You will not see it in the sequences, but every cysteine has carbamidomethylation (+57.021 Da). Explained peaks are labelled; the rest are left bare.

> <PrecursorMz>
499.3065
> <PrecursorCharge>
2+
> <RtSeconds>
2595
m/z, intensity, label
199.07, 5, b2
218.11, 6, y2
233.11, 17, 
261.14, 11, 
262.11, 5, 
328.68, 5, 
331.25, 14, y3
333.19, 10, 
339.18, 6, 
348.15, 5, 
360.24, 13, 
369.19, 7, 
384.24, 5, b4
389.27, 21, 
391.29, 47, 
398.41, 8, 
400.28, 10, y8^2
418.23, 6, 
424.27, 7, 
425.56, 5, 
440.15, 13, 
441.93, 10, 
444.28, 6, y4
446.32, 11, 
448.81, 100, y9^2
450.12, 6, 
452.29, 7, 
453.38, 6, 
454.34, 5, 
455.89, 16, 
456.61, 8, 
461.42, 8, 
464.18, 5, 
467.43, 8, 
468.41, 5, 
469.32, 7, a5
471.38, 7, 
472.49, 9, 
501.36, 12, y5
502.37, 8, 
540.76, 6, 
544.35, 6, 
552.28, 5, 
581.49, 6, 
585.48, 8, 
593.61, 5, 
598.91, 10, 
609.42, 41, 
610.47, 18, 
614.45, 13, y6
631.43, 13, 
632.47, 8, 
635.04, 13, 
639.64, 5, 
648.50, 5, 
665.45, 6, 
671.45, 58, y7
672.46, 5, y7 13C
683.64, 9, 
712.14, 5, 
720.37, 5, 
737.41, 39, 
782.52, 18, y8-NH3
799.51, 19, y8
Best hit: TPQGIGLLAK 0.99
Mods: none
Formula: C45H80N12O13
Calculated mass: 996.5968 Da
Intensity explained: 35%
Bond coverage: 8 of 9
Observed mass: 996.598 Da

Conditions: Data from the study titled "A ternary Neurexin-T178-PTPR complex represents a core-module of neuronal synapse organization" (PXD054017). The study's record names Mus musculus and Rattus norvegicus. Recorded for this sample: material: brain membrane fraction; treatment: affinity purification with anti-NRX1-3; method: Orbitrap Elite, CID top10. The peptides result from digestion with trypsin. Ion dissociation was performed by CID. Fragment masses are of low resolution, good to about 0.5 m/z.